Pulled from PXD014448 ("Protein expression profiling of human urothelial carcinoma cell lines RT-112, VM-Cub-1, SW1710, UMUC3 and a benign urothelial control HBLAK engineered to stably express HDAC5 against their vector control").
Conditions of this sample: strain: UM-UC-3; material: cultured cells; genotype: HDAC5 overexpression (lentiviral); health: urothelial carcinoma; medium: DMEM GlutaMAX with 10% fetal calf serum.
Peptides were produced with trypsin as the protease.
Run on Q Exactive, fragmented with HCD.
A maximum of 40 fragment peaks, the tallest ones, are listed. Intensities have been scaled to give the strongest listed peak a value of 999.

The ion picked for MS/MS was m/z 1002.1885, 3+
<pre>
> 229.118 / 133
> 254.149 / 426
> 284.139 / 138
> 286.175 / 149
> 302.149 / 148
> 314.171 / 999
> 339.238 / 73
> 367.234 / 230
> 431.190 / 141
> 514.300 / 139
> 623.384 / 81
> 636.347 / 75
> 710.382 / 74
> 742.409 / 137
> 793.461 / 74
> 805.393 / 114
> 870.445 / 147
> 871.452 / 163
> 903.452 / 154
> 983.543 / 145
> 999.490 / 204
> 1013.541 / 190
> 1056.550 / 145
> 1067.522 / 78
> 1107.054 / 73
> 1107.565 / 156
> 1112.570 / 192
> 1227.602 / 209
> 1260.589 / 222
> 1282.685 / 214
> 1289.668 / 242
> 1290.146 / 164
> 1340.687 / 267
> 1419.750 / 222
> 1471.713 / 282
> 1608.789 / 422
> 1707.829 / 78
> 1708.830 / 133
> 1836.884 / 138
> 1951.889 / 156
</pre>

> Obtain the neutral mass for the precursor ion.
3003.544 Da, the result of (m/z minus 1.00728) times 3.

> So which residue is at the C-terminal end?
It is arginine (R).

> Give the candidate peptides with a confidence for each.
AEIIPGVLFIDEVHMLDIESFSFLNR
Est. probability: 0.99
Competing matches: none close

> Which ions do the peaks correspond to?
314.171 -> b3 | 254.149 -> int(PGV) | 1608.789 -> y13 | 1471.713 -> y12 | 1340.687 -> y11 | 1289.668 -> y22^2+ | 367.234 -> int(IPGV) | 1227.602 -> y10 | 999.490 -> y8 | 1112.570 -> y9 | 871.452 -> y7 iso1 | 286.175 -> a3 | 870.445 -> y7 | 514.300 -> int(PGVLF) | 1836.884 -> y15 | 229.118 -> int(ID) | 1708.830 -> y14 iso1 | 1707.829 -> y14 | 636.347 -> y5